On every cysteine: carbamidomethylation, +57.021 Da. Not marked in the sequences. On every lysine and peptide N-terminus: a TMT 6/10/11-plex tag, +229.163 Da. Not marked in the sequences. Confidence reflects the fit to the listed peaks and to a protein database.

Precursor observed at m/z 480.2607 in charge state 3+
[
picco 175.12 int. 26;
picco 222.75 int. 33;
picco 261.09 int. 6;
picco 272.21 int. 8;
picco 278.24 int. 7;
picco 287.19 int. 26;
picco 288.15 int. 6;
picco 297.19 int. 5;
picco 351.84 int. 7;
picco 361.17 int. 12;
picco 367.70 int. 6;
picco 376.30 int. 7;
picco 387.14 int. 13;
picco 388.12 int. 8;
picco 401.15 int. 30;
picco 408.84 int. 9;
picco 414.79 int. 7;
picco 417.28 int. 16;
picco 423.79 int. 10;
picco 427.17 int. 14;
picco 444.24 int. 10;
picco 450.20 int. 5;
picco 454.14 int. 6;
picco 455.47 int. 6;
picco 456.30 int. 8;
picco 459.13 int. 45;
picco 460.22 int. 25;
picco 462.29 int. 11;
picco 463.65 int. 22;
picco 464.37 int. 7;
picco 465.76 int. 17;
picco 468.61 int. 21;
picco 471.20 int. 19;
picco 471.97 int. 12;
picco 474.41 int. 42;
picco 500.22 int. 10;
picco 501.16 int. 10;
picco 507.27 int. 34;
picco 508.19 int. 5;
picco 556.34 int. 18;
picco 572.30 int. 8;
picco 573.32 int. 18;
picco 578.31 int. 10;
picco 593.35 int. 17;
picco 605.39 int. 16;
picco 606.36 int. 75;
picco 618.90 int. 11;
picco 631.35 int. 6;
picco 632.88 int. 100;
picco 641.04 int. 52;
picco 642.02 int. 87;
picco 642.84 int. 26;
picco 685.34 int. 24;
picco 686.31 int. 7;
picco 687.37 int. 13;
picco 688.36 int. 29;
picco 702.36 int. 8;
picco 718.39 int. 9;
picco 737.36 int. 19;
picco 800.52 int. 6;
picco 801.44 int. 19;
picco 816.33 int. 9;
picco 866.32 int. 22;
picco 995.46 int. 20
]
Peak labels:
632.88  b9++
606.36  b4
474.41  precursor-H2O+++
507.27  b3
222.75  y3++
175.12  y1
287.19  b1
685.34  y5-NH3
866.32  b6
995.46  b7
737.36  b5
556.34  y4-NH3
573.32  y4
417.28  y6++
578.31  a4
444.24  y3
702.36  y5
351.84  y5++
686.31  y5-NH3 13C
450.20  b2
508.19  b3 13C
Best candidate: GYGVMEEIRR - 0.99
Modifications: only the fixed ones
Molecular formula: C59[13C]4H104N17[15N]O18S
Theoretical neutral mass: 1437.7601 Da
Mass error: +0.1 ppm
Matched intensity: 44%
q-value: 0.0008
Protein's organism: Homo sapiens
Order not shown by the fragments: I8-R9

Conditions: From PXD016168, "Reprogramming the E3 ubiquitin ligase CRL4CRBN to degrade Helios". Derived from Homo sapiens. Conditions of this sample: run type: fraction series; strain: Jurkat; material: cells; health: T-cell acute lymphoblastic leukemia cell line; time: 4 hours; tmt channels: vehicle (DMSO) x3, ALV1 1 µM, ALV2 1 µM; fraction: 6. enzyme=trypsin. Instrument = Orbitrap Fusion Lumos; fragmentation = CID. Expect fragment mass errors of up to 0.5 m/z.